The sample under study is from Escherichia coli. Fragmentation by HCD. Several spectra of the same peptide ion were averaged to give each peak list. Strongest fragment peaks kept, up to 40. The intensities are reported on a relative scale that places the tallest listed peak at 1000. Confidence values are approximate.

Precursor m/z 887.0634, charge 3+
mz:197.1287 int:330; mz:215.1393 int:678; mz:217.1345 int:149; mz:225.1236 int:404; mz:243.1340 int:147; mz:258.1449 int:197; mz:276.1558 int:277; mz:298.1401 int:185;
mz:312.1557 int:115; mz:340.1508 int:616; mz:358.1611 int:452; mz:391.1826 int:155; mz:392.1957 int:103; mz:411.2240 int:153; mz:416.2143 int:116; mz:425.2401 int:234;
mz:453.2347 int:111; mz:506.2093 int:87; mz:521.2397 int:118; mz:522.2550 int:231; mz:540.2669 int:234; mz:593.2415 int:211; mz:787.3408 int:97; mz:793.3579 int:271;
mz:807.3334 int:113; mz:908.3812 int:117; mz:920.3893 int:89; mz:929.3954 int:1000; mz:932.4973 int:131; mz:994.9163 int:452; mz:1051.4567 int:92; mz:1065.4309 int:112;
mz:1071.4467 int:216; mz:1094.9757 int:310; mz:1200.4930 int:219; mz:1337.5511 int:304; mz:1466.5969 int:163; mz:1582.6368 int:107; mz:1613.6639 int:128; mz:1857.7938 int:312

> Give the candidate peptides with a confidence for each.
{"ELDISIMPFFEHEYDSLSDDEK": "99%"}

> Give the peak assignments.
a2+ = 215.14, b2-H2O+ = 225.12, b2+ = 243.13, y2-H2O+ = 258.14, y2+ = 276.16, b3-H2O+ = 340.15, b3+ = 358.16, y3+ = 391.18, int(PFF) = 392.20, b4-H2O+ = 453.23, y4+ = 506.21, int(PFFE) = 521.24, b5-H2O+ = 540.27, y5+ = 593.24, int(PFFEHE) = 787.34, y7+ = 793.36, y13++ = 807.33, y8+ = 908.38, y15-H2O++ = 920.39, y15++ = 929.40, y16++ = 994.92, y17++ = 1051.46, y9+ = 1071.45, y18++ = 1094.98, y10+ = 1200.49, y11+ = 1337.55, y12+ = 1466.60, y13+ = 1613.66, y15+ = 1857.79

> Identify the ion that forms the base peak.
Peak at m/z 929.3954, assigned y15++: the last 15 residues (PFFEHEYDSLSDDEK), charge 2+.

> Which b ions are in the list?
b2 and b3.

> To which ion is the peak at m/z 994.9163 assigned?
The peak at m/z 994.9163 is y16++: the last 16 residues (MPFFEHEYDSLSDDEK), charge 2+.

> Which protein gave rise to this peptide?
FAD assembly factor SdhE (sdhE, P64559), residues 19 to 40.